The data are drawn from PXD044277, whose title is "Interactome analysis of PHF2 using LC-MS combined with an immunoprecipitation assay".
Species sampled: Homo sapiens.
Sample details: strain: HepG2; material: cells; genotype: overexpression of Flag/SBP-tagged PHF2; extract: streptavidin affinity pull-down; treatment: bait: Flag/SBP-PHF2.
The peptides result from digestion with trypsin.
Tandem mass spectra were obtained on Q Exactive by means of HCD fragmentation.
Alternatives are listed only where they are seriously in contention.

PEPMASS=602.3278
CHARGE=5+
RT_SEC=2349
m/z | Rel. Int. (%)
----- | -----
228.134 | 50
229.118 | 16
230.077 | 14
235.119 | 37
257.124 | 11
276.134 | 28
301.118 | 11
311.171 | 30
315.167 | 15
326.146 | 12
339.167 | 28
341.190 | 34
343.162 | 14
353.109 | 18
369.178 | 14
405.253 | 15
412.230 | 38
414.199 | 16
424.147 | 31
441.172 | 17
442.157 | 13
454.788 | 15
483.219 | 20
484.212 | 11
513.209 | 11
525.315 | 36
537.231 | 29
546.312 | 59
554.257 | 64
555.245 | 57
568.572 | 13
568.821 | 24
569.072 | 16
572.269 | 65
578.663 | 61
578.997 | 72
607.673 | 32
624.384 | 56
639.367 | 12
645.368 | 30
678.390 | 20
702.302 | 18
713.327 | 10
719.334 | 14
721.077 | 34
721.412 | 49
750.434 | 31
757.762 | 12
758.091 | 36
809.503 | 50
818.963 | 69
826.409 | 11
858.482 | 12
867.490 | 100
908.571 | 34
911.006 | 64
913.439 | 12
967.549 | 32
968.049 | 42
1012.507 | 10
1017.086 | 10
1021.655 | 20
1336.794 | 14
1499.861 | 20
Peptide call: LDNASAFQGAVISPHYDSLLVK[Carbamidomethyl]VIAHGK (high)
Modified residues: carbamidomethylation on K22; Elemental formula: C136H215N37O40; Calculated monoisotopic mass: 3006.5927 Da; Mass error: +3.3 ppm; Cleavages seen: 20 of 27; Protein's organism: Homo sapiens
Ion assignments:
mz,ion
341.190,y3
412.230,y4
525.315,y5
624.384,y6
809.503,y7
405.253,y7(2+)
908.571,y8
454.788,y8(2+)
1021.655,y9
1336.794,y12
1499.861,y13
750.434,y13(2+)
818.963,y14(2+)
546.312,y14(3+)
867.490,y15(2+)
578.663,y15(3+)
911.006,y16(2+)
607.673,y16(3+)
967.549,y17(2+)
645.368,y17(3+)
1017.086,y18(2+)
678.390,y18(3+)
721.077,y20(3+)
229.118,b2
343.162,b3
414.199,b4
572.269,b6
719.334,b7
858.482,y15-H2O(2+)
483.219,b5-H2O
554.257,b6-H2O
555.245,b6-NH3
315.167,a3
228.134,internal GAV
230.077,internal DN
235.119,internal PH
257.124,internal QGA
276.134,internal FQ
513.209,internal PHYD
713.327,internal PHYDSL
578.997,y15(3+) M+1
721.412,y20(3+) M+1
968.049,y17(2+) M+1